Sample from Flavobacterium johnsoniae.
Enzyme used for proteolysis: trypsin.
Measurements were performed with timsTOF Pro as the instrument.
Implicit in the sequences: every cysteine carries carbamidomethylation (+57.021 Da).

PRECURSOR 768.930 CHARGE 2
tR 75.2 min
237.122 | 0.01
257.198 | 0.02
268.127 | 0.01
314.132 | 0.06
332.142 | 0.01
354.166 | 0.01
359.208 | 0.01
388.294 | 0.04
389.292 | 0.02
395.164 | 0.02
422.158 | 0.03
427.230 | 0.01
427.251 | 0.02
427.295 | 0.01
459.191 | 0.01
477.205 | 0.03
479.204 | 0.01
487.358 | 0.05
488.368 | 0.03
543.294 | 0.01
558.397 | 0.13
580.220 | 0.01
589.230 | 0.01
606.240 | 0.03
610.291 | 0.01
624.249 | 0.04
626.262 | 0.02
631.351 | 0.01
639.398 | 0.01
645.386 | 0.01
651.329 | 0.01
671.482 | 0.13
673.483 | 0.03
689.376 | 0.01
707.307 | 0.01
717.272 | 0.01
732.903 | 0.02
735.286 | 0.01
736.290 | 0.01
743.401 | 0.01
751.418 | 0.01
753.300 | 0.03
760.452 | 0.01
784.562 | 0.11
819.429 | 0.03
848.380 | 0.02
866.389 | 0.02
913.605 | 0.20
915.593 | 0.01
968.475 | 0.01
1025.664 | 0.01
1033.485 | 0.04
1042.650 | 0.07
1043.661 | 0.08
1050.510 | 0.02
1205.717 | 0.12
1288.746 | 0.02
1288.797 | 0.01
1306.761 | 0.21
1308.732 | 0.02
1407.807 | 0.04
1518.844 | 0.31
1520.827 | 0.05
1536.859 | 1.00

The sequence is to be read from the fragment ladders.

Given a precursor m/z of 768.930 and a charge of 2+, the neutral mass equals 1535.845 Da.

We read the y series from the C-terminus, starting from water plus a proton (19.018):
y? 388.294: +369.276 = an unresolved gap
y? 487.358: +99.064 = V
y? 558.397: +71.039 = A
y? 671.482: +113.085 = L/I
y? 784.562: +113.080 = L/I
y? 913.605: +129.043 = E
y? 1042.650: +129.045 = E
y? 1205.717: +163.067 = Y
y? 1306.761: +101.044 = T
y? 1407.807: +101.046 = T
Difference between MH+ and the last y ion: 129.05 = E

Take a proton (1.007) as the start and read the b series from the N-terminus:
b? 332.142: +331.135 = an unresolved gap
b? 624.249: +292.107 = possibly E + Y (order not shown)
b? 753.300: +129.051 = E
b? 866.389: +113.089 = L/I
b? 1050.510: +184.121 = possibly A + L/I (order not shown)

Reading, N- to C-terminus: ETTYEELLAV<gap 369.276> (unresolved stretches are given as masses). Read L as L or I.

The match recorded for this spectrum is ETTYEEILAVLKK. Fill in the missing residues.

The gap of 369.276 is LKK, calculated 369.274.
The peptide's calculated mass is 1535.845 Da.

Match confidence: 99%
Matched peaks: 1536.86 is parent, 1306.76 is y11, 913.61 is y8, 671.48 is y6, 558.40 is y5, 1205.72 is y10, 784.56 is y7, 1043.66 is y9 iso1, 1042.65 is y9, 314.13 is b3-H2O, 487.36 is y4, 624.25 is b5, 388.29 is y3, 1407.81 is y12, 753.30 is b6, 477.21 is b4-H2O, 422.16 is internal YEE, 606.24 is b5-H2O, 848.38 is b7-H2O, 1050.51 is b9, 866.39 is b7, 1288.75 is y11-H2O, 257.20 is y2-H2O, 332.14 is b3, 735.29 is b6-H2O